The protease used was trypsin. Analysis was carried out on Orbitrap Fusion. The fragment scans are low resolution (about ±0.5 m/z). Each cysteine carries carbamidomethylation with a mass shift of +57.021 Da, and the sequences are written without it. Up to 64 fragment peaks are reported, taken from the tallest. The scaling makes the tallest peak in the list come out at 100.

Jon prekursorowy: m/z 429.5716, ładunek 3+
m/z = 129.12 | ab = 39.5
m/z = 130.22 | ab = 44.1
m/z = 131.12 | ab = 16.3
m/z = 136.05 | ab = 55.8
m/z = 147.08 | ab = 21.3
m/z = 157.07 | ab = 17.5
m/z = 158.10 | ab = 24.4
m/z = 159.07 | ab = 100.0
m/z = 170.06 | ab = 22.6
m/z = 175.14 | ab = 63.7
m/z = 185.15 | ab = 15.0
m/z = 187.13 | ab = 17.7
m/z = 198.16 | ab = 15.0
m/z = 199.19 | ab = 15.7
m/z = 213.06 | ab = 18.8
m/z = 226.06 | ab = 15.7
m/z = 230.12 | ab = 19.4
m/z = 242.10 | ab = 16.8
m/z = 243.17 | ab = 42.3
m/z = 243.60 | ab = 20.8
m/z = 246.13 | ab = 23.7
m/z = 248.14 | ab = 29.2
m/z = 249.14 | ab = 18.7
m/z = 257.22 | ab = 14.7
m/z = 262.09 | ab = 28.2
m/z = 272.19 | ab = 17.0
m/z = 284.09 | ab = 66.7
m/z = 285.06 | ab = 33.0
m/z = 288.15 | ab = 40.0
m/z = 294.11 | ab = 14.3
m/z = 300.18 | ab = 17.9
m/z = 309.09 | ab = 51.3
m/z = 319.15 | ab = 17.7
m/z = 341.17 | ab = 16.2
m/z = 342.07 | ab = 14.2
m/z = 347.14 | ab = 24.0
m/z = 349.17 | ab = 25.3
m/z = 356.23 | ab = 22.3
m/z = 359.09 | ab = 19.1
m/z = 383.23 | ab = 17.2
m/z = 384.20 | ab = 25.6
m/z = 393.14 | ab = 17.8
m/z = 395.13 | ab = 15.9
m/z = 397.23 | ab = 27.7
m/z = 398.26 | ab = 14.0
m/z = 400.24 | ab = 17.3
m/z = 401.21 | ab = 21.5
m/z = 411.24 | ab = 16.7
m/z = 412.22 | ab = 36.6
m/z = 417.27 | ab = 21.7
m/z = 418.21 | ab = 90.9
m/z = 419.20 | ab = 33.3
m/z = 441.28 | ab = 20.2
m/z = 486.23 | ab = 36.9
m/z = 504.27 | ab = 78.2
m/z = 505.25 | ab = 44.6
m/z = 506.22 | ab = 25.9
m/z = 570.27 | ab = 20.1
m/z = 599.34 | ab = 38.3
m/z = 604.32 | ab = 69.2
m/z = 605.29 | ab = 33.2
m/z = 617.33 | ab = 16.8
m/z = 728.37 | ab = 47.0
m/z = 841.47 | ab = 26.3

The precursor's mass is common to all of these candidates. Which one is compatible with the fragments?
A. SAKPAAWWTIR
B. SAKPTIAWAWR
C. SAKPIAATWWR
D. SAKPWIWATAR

The peptide is SAKPWIWATAR (D).

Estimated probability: 99%
Fragment ions: 418.21 [y4], 604.32 [y5], 175.14 [y1], 419.20 [y4 iso1], 605.29 [y5 iso1], 384.20 [b4], 158.10 [y1-NH3], 347.14 [y3], 246.13 [y2], 570.27 [b5], 359.09 [y6++], 157.07 [y1-H2O], 400.24 [y4-H2O]